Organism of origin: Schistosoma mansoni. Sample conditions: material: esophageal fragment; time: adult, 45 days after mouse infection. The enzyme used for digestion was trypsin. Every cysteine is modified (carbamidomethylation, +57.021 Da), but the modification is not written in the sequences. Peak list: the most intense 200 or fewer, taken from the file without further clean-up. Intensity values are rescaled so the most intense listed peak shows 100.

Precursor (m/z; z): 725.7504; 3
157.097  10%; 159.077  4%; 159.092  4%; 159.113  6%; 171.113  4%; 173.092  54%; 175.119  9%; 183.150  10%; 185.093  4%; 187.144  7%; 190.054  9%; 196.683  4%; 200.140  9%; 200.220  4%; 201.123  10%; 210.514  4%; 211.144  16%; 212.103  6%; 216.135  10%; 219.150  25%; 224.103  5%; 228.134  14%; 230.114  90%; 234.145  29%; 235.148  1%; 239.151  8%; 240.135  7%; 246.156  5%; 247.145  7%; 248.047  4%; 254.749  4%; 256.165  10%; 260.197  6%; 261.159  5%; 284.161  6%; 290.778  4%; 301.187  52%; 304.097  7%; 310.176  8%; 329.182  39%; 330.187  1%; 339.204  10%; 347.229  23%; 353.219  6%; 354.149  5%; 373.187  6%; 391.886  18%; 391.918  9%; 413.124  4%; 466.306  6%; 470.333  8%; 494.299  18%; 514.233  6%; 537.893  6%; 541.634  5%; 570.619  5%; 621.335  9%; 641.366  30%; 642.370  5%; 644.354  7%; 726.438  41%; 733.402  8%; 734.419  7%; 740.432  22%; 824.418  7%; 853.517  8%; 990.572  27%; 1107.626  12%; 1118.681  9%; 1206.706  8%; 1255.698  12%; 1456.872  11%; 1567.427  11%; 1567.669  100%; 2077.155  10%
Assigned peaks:
m/z 234.145: y2 +SK
m/z 347.229: y3 +L
m/z 494.299: y4 +F
m/z 641.366: y5 +F
m/z 740.432: y6 +V
m/z 853.517: y7 +I
m/z 990.572: y8 +H
m/z 1118.681: y9 +K
m/z 1456.872: y12 +PIQ
m/z 173.092: b2 +TA
m/z 230.114: b3 +G
m/z 329.182: b4 +V
m/z 216.135: y2-H2O
m/z 212.103: b3-H2O
m/z 301.187: a4
m/z 228.134: int AGV
m/z 256.165: int GVV
m/z 339.204: int PIQ
m/z 235.148: y2 isotope
m/z 330.187: b4 isotope
m/z 642.370: y5 isotope
Sequence: TAGVVFGSPIQKHIVFFLSK
Est. probability: 0.99
Runners-up: none found
Explained intensity: 47% | Cleavages seen: 12 of 19 | Precursor neutral mass: 2174.229 Da | Residues whose order the peaks leave open: T1-A2, V5-S8, P9-Q11, S19-K20